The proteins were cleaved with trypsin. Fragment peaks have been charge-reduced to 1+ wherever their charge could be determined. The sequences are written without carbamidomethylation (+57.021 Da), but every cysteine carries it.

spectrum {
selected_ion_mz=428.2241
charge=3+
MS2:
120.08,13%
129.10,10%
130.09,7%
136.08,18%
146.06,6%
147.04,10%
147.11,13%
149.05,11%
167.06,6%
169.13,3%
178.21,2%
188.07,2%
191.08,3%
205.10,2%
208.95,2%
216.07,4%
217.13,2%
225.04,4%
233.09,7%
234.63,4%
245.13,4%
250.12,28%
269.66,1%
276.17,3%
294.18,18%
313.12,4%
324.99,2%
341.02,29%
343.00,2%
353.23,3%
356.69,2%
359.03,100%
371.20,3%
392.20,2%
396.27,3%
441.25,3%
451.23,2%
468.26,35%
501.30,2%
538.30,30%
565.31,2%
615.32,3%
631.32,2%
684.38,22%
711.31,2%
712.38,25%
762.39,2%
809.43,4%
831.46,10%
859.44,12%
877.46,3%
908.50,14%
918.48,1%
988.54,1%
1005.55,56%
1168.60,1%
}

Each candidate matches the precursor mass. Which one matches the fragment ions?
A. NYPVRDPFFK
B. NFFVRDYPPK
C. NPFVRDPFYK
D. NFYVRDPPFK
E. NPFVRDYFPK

Chosen: A (NYPVRDPFFK).

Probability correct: 99%
Ions assigned: 120.08 (imm. F); 129.10 (y1-H2O); 130.09 (y1-NH3); 136.08 (imm. Y); 147.11 (y1); 250.12 (a2); 269.66 (y4^2); 276.17 (y2-H2O); 294.18 (y2); 353.23 (int PVR); 371.20 (int VRD); 392.20 (int PFF); 441.25 (y3); 468.26 (int PVRD); 538.30 (y4); 565.31 (int PVRDP); 712.38 (int PVRDPF); 809.43 (y6); 908.50 (y7); 988.54 (y8-NH3); 1005.55 (y8)